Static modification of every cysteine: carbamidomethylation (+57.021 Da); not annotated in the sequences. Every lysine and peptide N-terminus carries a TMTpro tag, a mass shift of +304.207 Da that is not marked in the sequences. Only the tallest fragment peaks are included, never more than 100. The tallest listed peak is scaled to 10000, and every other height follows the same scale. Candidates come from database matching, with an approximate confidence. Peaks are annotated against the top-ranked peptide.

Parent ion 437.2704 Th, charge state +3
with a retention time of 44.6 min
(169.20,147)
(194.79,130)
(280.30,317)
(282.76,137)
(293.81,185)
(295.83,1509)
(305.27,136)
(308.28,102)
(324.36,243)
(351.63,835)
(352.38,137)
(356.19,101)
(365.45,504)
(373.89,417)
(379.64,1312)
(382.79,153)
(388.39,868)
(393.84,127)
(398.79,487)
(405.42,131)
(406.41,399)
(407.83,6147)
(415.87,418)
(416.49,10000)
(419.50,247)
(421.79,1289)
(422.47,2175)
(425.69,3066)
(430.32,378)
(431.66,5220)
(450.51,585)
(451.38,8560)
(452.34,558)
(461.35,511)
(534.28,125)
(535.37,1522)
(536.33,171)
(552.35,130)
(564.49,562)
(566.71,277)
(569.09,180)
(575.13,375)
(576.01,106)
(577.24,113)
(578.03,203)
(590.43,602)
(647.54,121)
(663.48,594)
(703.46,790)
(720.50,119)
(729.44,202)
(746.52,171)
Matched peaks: 351.63 y4-NH3(2+), 373.89 b5(2+), 388.39 y5(2+), 406.41 b1, 430.32 b6(2+), 431.66 p-H2O(3+), 451.38 y1, 452.34 y1 iso1, 535.37 b2, 536.33 b2 iso1
Hits:
- TEGPGLK (medium, 80%)
Observed mass: 1308.789 Da

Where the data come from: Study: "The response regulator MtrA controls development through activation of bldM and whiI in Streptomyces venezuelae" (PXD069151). Sample origin: Streptomyces venezuelae. Conditions of this sample: strain: NRRL B-65442; material: mycelium from agar colonies; time: 5 days; mixed channels: wild type and mtrA deletion, each on MYM agar and R2YE agar; genome: NZ_CP018074.1. Protein cleavage by trypsin. Instrument: Orbitrap Eclipse, CID. Fragment masses are of low resolution, good to about 0.5 m/z.